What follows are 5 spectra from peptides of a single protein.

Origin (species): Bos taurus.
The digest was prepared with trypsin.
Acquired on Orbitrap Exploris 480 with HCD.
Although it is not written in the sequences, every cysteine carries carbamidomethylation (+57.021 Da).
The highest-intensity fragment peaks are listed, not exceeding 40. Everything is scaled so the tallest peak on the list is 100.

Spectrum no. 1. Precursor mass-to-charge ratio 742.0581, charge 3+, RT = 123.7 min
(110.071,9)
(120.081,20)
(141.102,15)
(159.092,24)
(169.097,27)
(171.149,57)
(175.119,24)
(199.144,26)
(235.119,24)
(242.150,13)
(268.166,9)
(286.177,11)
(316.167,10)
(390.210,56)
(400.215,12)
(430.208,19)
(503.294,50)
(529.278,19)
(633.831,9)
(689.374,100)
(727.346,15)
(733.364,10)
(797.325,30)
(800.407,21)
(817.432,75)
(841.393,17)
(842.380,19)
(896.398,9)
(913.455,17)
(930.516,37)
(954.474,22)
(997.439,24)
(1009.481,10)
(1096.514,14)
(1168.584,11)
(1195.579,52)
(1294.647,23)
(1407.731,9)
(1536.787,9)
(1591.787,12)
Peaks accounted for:
y5: 689.374
y6: 817.432
a2: 171.149
y3: 390.210
b12: 1195.579
y4: 503.294
y7: 930.516
b2: 199.144
int. PH: 235.119
imm(W): 159.092
y1: 175.119
b13: 1294.647
y6-NH3: 800.407
y16++: 913.455
int. LQ: 242.150
y14: 1591.787
y6-H2O++: 400.215
b3: 286.177
b14: 1407.731
b3-H2O: 268.166
imm(H): 110.071
Candidate sequences:
  VVSIPHAMTGSDVLQWISQR	0.99

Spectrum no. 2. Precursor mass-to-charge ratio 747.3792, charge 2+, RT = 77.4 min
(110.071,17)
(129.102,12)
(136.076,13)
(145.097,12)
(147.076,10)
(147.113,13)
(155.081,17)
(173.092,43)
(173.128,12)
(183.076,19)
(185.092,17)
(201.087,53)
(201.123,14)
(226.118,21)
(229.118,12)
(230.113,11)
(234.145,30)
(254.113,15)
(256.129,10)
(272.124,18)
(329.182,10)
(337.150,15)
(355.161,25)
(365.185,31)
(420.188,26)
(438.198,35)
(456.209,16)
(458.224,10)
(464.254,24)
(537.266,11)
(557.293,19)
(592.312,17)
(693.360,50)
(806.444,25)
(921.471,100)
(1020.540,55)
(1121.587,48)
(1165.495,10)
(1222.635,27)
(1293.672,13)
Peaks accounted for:
y8: 921.471
y9: 1020.540
b2: 201.087
y6: 693.360
y10: 1121.587
a2: 173.092
y3: 365.185
y2: 234.145
y11: 1222.635
y7: 806.444
b4-H2O: 355.161
y4: 464.254
b2-H2O: 183.076
b3: 272.124
y5: 592.312
b5-H2O: 456.209
b3-H2O: 254.113
int. TV: 201.123
y1: 147.113
y12: 1293.672
y1-H2O: 129.102
int. TV-CO: 173.128
int. DI: 229.118
int. TQ: 230.113
int. TQV: 329.182
int. DITQ: 458.224
Candidate sequences:
  EAATTVDITQVMSK	0.99

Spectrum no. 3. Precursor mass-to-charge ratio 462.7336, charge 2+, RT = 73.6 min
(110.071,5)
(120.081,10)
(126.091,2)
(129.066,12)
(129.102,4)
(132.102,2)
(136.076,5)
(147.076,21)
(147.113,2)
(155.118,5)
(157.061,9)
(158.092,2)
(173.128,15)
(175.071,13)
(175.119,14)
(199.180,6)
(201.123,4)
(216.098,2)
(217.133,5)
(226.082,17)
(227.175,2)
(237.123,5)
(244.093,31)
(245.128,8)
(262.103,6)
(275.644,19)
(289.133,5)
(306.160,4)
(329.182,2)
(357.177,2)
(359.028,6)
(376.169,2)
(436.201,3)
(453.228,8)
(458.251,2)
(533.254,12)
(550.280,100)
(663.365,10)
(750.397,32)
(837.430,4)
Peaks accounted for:
y4: 550.280
y6: 750.397
b3-H2O: 244.093
a2: 147.076
y4++: 275.644
int. SL-CO: 173.128
y1: 175.119
b2: 175.071
y4-NH3: 533.254
y5: 663.365
imm(F): 120.081
b2-H2O: 157.061
y3: 453.228
int. PF: 245.128
b3: 262.103
y2-NH3: 289.133
int. PF-CO: 217.133
int. SL: 201.123
y7: 837.430
y2: 306.160
y3-NH3: 436.201
y1-NH3: 158.092
int. PFM: 376.169
b4-H2O: 357.177
Candidate sequences:
  SSSLPFMR	0.99

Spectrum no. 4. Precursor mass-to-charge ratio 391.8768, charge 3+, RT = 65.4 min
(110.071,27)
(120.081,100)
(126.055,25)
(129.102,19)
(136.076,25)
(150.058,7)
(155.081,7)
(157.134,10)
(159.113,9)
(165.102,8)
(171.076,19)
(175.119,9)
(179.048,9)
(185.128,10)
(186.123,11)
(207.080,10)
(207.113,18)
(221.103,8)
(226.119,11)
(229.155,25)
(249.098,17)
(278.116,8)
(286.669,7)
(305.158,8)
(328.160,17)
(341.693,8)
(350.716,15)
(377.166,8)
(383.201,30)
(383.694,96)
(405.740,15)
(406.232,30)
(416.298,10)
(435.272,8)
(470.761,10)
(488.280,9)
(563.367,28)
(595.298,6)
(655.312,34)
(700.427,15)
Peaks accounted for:
imm(F): 120.081
y6-NH3++: 406.232
y4: 563.367
imm(H): 110.071
y1-H2O: 129.102
a2: 171.076
y5++: 350.716
y5: 700.427
y3: 416.298
y7++: 488.280
Candidate sequences:
  [-17.0265]-QSFQHFLRK	0.99

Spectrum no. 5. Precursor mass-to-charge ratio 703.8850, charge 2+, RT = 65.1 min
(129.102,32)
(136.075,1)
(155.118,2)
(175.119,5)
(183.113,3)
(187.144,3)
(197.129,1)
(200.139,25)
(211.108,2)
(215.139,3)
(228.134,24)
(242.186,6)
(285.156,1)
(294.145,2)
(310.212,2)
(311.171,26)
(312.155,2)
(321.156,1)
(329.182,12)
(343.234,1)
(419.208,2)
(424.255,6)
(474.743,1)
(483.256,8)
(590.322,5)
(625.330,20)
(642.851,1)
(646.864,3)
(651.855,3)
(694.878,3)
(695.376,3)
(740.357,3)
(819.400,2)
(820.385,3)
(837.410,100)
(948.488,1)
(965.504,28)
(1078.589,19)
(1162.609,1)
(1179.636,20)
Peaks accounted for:
y7: 837.410
y8: 965.504
b3-H2O: 311.171
a2: 200.139
b2: 228.134
y10: 1179.636
y5: 625.330
y9: 1078.589
b3: 329.182
y8++: 483.256
int. LK: 242.186
b4-H2O: 424.255
y10++: 590.322
y1: 175.119
y6: 740.357
p-NH3++: 695.376
int. LT-CO: 187.144
y7-NH3: 820.385
p-H2O++: 694.878
y11++: 646.864
int. LT: 215.139
b2-NH3: 211.108
b3-NH3: 312.155
y7++: 419.208
y7-H2O: 819.400
y10-NH3: 1162.609
imm(Y): 136.075
int. TLK: 343.234
int. LT-H2O: 197.129
y8-NH3++: 474.743
y2-NH3: 321.156
Candidate sequences:
  NLTLKPDSSLYR	0.99

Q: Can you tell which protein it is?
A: Regulator of G-protein signaling 9 (RGS9, O46469).

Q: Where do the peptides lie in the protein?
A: VVSIPHAMTGSDVLQWISQR (43-62), NLTLKPDSSLYR (91-102), QSFQHFLRK (311-319), SSSLPFMR (427-434), EAATTVDITQVMSK (457-470).

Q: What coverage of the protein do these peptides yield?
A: The peptides cover 63 of the 484 residues, i.e. 13%.